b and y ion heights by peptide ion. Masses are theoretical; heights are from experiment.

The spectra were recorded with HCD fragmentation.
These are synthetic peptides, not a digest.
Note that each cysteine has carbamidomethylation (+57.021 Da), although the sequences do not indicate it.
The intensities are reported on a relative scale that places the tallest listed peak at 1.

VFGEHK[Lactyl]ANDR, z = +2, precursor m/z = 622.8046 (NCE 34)
175.12  0.38 [y1]
247.14  0.22 [b2]
290.15  0.05 [y2]
304.17  0.12 [b3]
404.19  0.11 [y3]
406.70  0.61 [y6 2+]
471.23  0.05 [y7 2+]
475.23  0.49 [y4]
499.74  0.55 [y8 2+]
570.27  0.11 [b5]
573.27  1.00 [y9 2+]
675.34  0.63 [y5]
770.38  0.08 [b6]
812.40  0.51 [y6]
841.42  0.03 [b7]
941.44  0.07 [y7]
998.47  0.85 [y8]
1070.49  0.07 [b9]
1145.53  0.17 [y9]

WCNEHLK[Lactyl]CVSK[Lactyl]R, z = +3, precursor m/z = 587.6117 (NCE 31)
175.12  1.00 [y1]
231.64  0.03 [y3 2+]
281.17  0.08 [y4 2+]
375.24  0.13 [y2]
462.27  0.61 [y3]
517.79  0.02 [y7 2+]
561.34  0.47 [y4]

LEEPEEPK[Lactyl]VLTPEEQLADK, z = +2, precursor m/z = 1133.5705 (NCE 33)
147.11  0.07 [y1]
243.13  0.25 [b2]
262.14  0.10 [y2]
333.18  0.13 [y3]
372.18  0.18 [b3]
446.26  0.14 [y4]
469.23  0.09 [b4]
574.32  0.10 [y5]
598.27  0.09 [b5]
669.35  0.03 [b11 2+]
703.36  0.11 [y6]
727.31  0.13 [b6]
770.42  0.20 [y13 2+]
929.46  1.00 [y8]
947.99  0.08 [y16 2+]
1012.51  0.05 [y17 2+]
1030.51  0.45 [y9]
1123.55  0.03 [b9]
1143.59  0.60 [y10]
1242.66  0.24 [y11]
1442.77  0.05 [y12]
1539.83  0.57 [y13]
1668.87  0.05 [y14]

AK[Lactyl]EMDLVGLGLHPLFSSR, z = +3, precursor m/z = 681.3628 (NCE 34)
175.12  0.37 [y1]
262.15  0.05 [y2]
272.16  0.58 [b2]
349.18  0.06 [y3]
353.70  0.04 [y6 2+]
401.20  0.23 [b3]
422.23  0.11 [y7 2+]
496.25  0.06 [y4]
507.28  0.05 [y9 2+]
563.82  0.03 [y10 2+]
592.33  0.19 [y11 2+]
609.34  0.04 [y5]
641.87  0.16 [y12 2+]
698.41  0.06 [y13 2+]
706.39  1.00 [y6]
755.92  0.10 [y14 2+]
821.44  0.11 [y15 2+]
843.45  0.39 [y7]
885.96  0.13 [y16 2+]
956.53  0.10 [y8]
1013.55  0.44 [y9]
1126.64  0.12 [y10]
1183.66  0.59 [y11]
1282.73  0.16 [y12]
1395.81  0.03 [y13]

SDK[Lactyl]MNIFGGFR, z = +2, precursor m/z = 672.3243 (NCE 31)
175.12  0.26 [y1]
203.07  0.09 [b2]
322.19  0.02 [y2]
379.21  0.08 [y3]
403.18  0.97 [b3]
436.23  0.48 [y4]
471.24  0.12 [y8 2+]
534.22  0.09 [b4]
583.30  1.00 [y5]
648.27  0.06 [b5]
696.38  0.41 [y6]
761.35  0.10 [b6]
810.43  0.99 [y7]
941.47  0.78 [y8]
1141.58  0.07 [y9]
1256.61  0.02 [y10]